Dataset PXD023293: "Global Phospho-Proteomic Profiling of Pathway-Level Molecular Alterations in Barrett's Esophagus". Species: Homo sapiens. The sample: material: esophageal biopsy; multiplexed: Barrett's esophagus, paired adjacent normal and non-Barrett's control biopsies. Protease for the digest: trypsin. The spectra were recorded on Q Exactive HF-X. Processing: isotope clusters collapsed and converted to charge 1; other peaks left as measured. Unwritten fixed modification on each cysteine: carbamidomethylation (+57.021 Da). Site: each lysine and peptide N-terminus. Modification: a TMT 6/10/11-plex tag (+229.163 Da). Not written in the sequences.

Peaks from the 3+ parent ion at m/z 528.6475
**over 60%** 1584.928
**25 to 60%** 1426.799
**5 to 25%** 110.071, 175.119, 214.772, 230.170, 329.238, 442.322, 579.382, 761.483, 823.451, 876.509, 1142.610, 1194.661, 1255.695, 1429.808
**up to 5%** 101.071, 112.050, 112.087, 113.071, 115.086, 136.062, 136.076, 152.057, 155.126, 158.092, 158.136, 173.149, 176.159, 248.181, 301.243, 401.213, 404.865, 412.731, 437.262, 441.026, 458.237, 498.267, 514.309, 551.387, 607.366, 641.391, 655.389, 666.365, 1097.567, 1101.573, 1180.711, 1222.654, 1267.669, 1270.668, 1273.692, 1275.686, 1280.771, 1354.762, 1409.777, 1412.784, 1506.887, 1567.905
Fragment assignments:
101.071: imm(Q)
110.071: imm(H)
112.087: imm(R-17)
158.092: y1-17
175.119: y1
230.170: cleaved tag
301.243: a1
329.238: b1
442.322: b2
551.387: a3
579.382: b3
761.483: y4
823.451: b5
876.509: y5
1142.610: y7
1180.711: b6
1255.695: y8
Best hit: VLHEDKQTR (prob. 99%)
Formula: C63[13C]8H120N18[15N]2O20
Calculated monoisotopic mass: 1582.9197 Da
Intensity explained: 35%